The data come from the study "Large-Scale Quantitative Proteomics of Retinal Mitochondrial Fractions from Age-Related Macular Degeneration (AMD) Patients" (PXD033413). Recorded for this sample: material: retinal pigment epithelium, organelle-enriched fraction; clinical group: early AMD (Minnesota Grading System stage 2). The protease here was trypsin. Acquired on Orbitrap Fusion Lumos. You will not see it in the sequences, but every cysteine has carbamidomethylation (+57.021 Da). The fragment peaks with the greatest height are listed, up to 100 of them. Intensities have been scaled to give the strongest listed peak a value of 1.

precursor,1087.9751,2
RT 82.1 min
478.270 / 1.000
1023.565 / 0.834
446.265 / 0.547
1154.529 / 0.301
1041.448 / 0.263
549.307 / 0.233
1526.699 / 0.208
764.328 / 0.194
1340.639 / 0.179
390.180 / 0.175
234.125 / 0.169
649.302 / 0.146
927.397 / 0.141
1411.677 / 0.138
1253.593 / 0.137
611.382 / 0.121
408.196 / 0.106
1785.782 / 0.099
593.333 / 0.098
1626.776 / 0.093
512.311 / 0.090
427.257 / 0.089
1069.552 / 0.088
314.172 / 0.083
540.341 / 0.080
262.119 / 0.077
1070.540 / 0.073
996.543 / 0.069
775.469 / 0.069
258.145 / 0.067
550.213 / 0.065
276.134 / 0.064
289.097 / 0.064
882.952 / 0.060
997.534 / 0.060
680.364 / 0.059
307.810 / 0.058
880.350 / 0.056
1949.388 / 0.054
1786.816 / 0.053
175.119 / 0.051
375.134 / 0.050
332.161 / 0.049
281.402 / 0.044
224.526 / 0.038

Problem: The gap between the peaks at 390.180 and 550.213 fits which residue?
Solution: The interval measures 160.033 and matches cysteine (C) with carbamidomethylation, residue mass 160.031.

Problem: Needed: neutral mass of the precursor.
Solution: It comes to 2173.936 Da, via (m/z − 1.00728) × 2.

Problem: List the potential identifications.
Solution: NFQCVDASVLNYDCDVQK (almost certain, 99%)

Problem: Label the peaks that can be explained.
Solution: 1154.529 (y9); 1041.448 (y8); 1526.699 (y13); 764.328 (y6); 1340.639 (y11); 390.180 (b3); 234.125 (a2); 649.302 (y5); 927.397 (y7); 1411.677 (y12); 1253.593 (y10); 1785.782 (y15); 262.119 (b2); 258.145 (y2-NH3); 550.213 (b4); 375.134 (int CVD)

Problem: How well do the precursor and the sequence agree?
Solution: The error is -2.4 ppm, given a calculated m/z of 1087.9777.

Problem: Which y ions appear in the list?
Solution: y5, y6, y7, y8, y9, y10, y11, y12, y13 and y15.

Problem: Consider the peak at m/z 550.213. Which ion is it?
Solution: m/z 550.213 represents b4, namely the first 4 residues (NFQC), charge 1+.